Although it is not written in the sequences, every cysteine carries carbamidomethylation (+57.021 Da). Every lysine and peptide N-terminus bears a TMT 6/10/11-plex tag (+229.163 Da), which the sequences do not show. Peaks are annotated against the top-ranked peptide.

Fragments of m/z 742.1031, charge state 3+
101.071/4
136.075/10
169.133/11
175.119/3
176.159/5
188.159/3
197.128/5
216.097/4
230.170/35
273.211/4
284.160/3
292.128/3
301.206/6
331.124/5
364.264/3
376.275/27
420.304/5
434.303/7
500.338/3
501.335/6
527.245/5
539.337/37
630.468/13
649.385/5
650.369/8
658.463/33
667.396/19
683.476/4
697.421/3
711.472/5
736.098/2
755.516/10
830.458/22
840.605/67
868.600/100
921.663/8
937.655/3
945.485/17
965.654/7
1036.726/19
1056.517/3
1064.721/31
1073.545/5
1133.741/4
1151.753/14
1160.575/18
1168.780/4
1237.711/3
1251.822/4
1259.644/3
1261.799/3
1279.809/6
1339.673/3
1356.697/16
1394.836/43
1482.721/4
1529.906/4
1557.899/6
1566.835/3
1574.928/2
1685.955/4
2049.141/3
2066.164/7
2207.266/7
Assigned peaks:
101.07 immonium Q
136.08 immonium Y
169.13 internal PV-CO
197.13 internal PV
216.10 internal SQ
230.17 whole tag
273.21 a1
284.16 internal PVS
292.13 internal YQ
301.21 b1
331.12 internal SQD
376.28 y1
527.25 internal PVSQD
539.34 y2
630.47 a2
649.39 y3-H2O
650.37 y3-NH3
658.46 b2
667.40 y3
736.10 prec-H2O^3+
755.52 b3
830.46 y4
840.61 a4
868.60 b4
937.66 a5
945.49 y5
965.65 b5
1036.73 a6
1056.52 y6-NH3
1064.72 b6
1073.55 y6
1133.74 b7-H2O
1151.75 b7
1160.58 y7
1251.82 a8
1259.64 y8
1261.80 b8-H2O
1279.81 b8
1339.67 y9-NH3
1356.70 y9
1394.84 b9
1529.91 a10
1557.90 b10
1566.84 y11
1685.96 b11
Candidate sequences:
#1 AKPIPVSQDYQYK (near certain)
Mods: only the fixed ones; Formula: C95[13C]12H169N20[15N]3O27; Matched intensity: 89%; Bond coverage: 12 of 12; Precursor neutral mass: 2223.287 Da

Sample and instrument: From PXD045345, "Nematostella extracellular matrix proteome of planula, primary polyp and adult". The analysed material came from Nematostella vectensis. Enzyme: trypsin. Spectra from Q Exactive.